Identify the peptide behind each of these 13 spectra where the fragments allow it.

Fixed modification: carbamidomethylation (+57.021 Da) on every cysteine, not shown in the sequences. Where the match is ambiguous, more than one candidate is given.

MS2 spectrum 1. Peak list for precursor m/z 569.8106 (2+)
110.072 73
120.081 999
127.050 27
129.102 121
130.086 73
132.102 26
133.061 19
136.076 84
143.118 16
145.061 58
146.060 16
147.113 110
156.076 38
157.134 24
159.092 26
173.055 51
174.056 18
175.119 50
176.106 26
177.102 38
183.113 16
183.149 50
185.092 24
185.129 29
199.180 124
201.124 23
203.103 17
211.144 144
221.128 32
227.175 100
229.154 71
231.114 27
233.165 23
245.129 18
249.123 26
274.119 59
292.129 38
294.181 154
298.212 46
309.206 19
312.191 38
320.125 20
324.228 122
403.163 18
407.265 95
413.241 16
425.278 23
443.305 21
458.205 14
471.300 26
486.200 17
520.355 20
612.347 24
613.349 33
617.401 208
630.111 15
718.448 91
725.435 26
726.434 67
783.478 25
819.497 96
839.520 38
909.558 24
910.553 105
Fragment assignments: -
Call: unassigned

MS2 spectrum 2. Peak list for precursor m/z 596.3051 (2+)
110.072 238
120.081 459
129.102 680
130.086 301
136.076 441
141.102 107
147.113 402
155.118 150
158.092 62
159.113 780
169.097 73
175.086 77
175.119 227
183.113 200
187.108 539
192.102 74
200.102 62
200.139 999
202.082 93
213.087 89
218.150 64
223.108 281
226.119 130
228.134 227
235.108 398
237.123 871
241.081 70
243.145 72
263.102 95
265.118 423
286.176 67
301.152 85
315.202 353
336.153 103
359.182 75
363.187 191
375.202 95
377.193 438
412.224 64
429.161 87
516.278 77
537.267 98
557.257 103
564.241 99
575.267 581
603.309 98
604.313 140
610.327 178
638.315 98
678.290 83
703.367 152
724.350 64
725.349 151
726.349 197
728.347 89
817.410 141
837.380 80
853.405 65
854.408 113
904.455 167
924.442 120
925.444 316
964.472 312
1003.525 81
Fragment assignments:
120.081 → imm F
129.102 → y1-H2O
130.086 → y1-NH3
147.113 → y1
200.139 → a2
228.134 → b2
363.187 → y3
375.202 → b3
429.161 → int. PDSE
557.257 → y5-H2O
575.267 → y5
703.367 → y6
817.410 → y7
964.472 → y8
Call: NLFNKPDSEK (0.95)

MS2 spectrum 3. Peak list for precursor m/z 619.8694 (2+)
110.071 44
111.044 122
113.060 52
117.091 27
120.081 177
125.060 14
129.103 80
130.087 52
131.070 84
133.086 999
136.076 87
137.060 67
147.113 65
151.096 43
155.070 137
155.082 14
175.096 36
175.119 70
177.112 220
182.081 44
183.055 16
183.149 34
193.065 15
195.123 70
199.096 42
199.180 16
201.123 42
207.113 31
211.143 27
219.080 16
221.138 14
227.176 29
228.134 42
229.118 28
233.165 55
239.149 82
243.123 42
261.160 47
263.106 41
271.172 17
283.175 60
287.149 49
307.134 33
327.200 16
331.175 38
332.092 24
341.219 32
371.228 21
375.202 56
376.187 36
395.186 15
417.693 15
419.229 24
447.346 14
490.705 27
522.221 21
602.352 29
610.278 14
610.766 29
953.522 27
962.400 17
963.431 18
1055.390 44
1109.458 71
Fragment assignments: -
Call: no reliable match

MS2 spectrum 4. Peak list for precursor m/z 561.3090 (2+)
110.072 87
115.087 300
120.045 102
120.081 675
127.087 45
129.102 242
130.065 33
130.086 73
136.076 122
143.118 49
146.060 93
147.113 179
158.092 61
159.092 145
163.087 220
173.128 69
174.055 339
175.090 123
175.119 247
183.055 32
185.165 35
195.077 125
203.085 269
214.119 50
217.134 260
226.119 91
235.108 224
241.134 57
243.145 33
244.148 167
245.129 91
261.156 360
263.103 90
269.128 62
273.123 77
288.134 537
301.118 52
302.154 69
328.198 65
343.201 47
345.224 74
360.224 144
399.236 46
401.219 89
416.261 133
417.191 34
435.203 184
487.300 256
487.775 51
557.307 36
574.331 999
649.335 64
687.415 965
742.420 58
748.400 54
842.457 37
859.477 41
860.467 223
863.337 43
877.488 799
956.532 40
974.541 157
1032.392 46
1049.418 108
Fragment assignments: -
Call: no peptide assigned

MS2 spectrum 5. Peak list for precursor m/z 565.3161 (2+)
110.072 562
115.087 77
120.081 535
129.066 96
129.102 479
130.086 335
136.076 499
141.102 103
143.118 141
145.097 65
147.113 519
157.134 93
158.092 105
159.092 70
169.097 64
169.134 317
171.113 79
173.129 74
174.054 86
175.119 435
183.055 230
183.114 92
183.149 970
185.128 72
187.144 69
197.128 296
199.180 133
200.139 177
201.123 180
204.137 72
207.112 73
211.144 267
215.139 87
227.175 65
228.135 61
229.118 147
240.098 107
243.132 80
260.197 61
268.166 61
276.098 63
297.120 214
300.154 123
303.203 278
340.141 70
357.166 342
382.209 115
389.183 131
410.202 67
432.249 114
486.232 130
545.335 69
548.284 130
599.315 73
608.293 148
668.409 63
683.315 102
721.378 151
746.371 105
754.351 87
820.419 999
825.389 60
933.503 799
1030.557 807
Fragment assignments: -
Call: no confident match

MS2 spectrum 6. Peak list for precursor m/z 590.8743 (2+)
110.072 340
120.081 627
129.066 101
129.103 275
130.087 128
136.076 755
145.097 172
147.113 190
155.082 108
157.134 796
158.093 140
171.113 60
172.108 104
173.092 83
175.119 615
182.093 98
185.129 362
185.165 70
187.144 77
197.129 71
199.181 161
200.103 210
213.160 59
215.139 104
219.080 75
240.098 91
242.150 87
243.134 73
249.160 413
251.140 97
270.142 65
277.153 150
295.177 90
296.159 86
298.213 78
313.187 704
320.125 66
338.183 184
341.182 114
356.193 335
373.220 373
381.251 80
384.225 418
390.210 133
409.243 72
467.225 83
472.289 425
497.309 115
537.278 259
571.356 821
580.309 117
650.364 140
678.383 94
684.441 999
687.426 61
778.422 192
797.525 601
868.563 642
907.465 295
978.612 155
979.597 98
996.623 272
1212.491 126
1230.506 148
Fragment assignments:
129.103 → y1-H2O
130.087 → y1-NH3
147.113 → y1
242.150 → b2
295.177 → b3-H2O
296.159 → b3-NH3
313.187 → b3
341.182 → y3-NH3
384.225 → b4
797.525 → y7
868.563 → y8
Call: IQAAVKVLNPK (0.45)

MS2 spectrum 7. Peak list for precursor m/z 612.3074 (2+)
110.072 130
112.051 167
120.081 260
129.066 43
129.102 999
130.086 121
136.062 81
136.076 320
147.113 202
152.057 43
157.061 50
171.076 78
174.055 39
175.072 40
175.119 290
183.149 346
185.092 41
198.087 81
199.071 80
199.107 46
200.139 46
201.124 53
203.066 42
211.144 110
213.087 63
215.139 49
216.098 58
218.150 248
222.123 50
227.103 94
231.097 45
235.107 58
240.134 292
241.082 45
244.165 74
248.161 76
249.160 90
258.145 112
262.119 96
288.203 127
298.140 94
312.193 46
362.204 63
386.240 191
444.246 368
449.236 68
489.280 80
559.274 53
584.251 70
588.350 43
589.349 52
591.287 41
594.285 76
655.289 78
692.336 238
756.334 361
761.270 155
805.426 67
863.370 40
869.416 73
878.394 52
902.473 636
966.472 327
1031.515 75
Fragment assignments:
120.081 → imm F
175.119 → y1
240.134 → b2-H2O
258.145 → b2
312.193 → int. PIT
584.251 → y4
591.287 → y5-CH4SO
655.289 → y5
692.336 → y6-CH4SO
756.334 → y6
805.426 → y7-CH4SO
869.416 → y7
902.473 → y8-CH4SO
966.472 → y8
1031.515 → y9-CH4SO
Call: KEPITAFM[+15.9949]DR (0.95)

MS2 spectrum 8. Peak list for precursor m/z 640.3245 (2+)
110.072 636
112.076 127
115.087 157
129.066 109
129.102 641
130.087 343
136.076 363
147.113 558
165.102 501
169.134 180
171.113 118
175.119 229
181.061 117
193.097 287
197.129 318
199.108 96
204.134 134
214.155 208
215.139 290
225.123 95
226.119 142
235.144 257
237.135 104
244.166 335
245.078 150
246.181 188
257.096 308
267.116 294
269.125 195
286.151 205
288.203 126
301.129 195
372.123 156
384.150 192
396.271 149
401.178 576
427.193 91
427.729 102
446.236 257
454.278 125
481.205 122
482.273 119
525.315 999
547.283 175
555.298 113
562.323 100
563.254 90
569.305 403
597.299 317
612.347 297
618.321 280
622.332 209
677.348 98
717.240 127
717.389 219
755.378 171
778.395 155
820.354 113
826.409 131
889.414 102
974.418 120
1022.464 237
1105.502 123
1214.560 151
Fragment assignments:
110.072 → imm H
129.102 → y1-H2O
130.087 → y1-NH3
136.076 → imm Y
147.113 → y1
204.134 → y2
235.144 → a2
427.729 → y9++
547.283 → y6
618.321 → y7
717.389 → y8
Call: YVYHVAAGSQGK (0.95)

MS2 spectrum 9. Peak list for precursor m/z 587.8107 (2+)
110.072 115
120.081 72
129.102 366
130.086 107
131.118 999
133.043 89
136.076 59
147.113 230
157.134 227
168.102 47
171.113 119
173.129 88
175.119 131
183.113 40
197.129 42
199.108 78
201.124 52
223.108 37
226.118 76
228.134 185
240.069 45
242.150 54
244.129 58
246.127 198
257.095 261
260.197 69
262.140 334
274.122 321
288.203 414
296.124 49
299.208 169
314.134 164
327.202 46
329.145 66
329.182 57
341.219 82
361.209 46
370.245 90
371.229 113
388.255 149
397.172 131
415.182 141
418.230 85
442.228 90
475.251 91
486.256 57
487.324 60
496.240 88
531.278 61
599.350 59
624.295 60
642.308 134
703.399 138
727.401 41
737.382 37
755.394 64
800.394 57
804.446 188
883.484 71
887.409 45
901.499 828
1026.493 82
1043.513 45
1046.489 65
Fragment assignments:
129.102 → y1-H2O
130.086 → y1-NH3
133.043 → imm C(cam)
147.113 → y1
246.127 → a2
260.197 → y2
274.122 → b2
296.124 → int. PTD-H2O
314.134 → int. PTD
329.182 → int. TVQ
341.219 → int. VQL
370.245 → y3-H2O
371.229 → y3-NH3
388.255 → y3
415.182 → int. PTDT
487.324 → y4
642.308 → int. PTDTVQ
703.399 → y6
804.446 → y7
883.484 → y8-H2O
901.499 → y8
1043.513 → y9-H2O
Call: LCPTDTVQLK (0.99)

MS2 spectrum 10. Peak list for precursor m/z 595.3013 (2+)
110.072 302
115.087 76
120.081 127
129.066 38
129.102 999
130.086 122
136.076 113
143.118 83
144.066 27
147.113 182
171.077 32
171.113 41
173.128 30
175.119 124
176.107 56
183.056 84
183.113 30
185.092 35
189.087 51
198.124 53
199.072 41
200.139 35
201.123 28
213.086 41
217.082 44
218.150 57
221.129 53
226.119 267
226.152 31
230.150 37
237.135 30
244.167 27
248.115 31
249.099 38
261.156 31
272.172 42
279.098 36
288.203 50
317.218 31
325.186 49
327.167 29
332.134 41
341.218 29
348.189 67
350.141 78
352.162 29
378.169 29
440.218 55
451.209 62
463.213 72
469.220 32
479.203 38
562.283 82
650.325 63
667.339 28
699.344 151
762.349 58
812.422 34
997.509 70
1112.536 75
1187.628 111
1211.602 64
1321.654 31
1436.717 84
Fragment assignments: -
Call: none found

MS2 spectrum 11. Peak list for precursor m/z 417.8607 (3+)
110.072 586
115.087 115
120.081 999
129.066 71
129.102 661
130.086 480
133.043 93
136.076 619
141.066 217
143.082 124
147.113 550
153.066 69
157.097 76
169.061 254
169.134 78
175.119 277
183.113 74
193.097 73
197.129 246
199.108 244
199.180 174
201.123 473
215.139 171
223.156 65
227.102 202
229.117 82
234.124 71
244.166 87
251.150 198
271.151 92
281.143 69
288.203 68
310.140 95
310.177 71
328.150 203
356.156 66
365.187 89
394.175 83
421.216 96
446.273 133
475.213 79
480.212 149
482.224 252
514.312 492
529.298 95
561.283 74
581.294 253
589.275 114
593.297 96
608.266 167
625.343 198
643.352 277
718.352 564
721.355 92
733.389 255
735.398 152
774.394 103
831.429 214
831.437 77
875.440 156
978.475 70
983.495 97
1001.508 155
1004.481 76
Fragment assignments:
110.072 → imm H
129.102 → y1-H2O
130.086 → y1-NH3
136.076 → imm Y
147.113 → y1
169.061 → b2-H2O
310.177 → y2
482.224 → y4
581.294 → y5
718.352 → y6
831.437 → y7
978.475 → y8
1001.508 → y9-CH4SO
Call: EGSM[+15.9949]LHVDGYK (0.99)

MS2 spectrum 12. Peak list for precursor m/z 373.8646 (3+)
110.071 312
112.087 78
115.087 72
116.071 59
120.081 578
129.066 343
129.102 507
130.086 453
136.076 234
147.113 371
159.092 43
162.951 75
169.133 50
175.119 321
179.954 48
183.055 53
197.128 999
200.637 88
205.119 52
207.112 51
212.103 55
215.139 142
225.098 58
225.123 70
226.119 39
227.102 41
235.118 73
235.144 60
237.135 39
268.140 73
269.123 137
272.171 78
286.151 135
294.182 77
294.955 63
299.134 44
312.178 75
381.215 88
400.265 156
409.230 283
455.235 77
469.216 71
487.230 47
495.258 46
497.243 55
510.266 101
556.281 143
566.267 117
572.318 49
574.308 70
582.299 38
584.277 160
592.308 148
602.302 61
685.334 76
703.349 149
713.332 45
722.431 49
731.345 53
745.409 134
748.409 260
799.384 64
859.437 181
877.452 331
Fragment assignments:
112.087 → imm R-NH3
120.081 → imm F
129.102 → y1-H2O
130.086 → y1-NH3
147.113 → y1
215.139 → a2
225.123 → b2-H2O
294.182 → y2
299.134 → int. PNS
381.215 → y3
455.235 → int. RPNS
495.258 → y4
497.243 → int. ERPN
510.266 → b4-H2O
592.308 → y5
748.409 → y6
859.437 → y7-H2O
877.452 → y7
Call: EIERPNSFK (0.99)

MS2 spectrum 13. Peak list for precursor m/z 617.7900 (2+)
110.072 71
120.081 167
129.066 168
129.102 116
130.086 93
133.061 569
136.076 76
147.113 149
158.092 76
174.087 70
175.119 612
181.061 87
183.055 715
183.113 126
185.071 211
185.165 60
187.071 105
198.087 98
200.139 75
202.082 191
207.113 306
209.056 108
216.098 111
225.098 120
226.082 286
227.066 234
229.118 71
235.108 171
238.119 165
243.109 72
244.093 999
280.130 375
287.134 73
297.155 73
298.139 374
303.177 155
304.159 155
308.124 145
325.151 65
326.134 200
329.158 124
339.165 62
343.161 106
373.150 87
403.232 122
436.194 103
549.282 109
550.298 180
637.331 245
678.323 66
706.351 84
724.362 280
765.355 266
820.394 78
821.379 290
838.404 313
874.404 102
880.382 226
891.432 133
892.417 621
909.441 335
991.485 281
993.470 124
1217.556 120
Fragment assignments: -
Call: not identified

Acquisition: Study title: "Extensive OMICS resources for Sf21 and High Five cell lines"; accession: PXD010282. Species listed for the study: Spodoptera frugiperda and Trichoplusia ni. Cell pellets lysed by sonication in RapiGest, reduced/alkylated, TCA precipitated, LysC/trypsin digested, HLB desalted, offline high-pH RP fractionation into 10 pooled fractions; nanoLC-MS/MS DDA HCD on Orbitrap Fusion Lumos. Protease used: trypsin. These are deconvoluted peaks, so an ion of higher charge, the precursor included, can appear at its 1+ m/z.